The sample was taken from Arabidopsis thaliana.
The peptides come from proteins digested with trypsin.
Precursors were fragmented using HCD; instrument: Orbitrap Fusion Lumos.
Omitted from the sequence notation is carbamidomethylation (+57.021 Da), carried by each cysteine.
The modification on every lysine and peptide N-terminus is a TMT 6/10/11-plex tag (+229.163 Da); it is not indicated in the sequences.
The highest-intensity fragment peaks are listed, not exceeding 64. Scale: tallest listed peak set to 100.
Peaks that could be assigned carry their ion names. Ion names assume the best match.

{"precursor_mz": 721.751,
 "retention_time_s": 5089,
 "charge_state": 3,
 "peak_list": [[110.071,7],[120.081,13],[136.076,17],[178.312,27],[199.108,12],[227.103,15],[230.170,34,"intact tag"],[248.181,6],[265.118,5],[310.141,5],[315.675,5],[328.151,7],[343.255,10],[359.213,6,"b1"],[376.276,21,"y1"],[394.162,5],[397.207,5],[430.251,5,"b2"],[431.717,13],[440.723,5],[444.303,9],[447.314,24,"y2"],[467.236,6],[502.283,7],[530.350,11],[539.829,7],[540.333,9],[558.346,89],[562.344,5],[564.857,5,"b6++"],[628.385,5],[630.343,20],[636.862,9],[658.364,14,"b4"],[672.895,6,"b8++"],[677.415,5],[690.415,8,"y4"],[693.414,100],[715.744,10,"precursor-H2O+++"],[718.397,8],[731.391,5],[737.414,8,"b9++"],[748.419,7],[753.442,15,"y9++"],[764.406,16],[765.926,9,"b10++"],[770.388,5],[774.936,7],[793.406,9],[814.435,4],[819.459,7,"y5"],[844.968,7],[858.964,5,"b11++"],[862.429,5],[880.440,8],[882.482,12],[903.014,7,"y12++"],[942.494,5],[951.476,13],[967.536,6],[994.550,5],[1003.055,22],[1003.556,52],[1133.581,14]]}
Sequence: EALDKLSEEGWAK (confidence 0.99)
Formula: C89[13C]12H162N19[15N]3O29
Calculated mass: 2162.2192 Da
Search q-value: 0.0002
Order not shown by the fragments: L3-D4, K5-L6, S7-E8